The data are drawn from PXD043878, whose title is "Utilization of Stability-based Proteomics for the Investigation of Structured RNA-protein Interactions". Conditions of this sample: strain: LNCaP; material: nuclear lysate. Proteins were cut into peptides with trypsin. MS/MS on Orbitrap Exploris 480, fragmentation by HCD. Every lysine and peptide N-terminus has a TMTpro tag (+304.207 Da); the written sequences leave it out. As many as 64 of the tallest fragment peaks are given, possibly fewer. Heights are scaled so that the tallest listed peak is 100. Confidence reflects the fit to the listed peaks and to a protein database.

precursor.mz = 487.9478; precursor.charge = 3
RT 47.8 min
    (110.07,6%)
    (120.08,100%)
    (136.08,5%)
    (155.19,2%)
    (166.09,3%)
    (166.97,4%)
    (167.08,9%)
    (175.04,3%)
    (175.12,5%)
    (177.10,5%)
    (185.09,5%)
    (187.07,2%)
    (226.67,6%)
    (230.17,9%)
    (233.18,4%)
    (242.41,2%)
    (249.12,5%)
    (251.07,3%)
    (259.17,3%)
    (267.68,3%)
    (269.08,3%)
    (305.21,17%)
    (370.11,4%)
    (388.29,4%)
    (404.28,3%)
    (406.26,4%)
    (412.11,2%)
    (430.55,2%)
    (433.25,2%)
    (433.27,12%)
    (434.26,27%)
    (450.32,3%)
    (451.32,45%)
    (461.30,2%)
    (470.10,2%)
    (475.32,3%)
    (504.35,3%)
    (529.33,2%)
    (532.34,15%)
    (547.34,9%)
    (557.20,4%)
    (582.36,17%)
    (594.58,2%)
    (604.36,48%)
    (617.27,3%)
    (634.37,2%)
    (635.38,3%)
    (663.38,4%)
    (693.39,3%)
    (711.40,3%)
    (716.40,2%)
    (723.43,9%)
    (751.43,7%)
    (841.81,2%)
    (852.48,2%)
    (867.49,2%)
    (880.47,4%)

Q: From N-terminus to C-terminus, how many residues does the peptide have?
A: Residues: 7.

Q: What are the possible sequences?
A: ELGFEMK
Estimated confidence: almost certain

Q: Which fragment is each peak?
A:
F immonium	120.08
cleaved tag	305.21
a1	406.26
b1	434.26
y1	451.32
b2-H2O	529.33
b2	547.34
y2	582.36
b3	604.36
y3-H2O	693.39
y3	711.40
a4	723.43
b4	751.43
a5	852.48
b5	880.47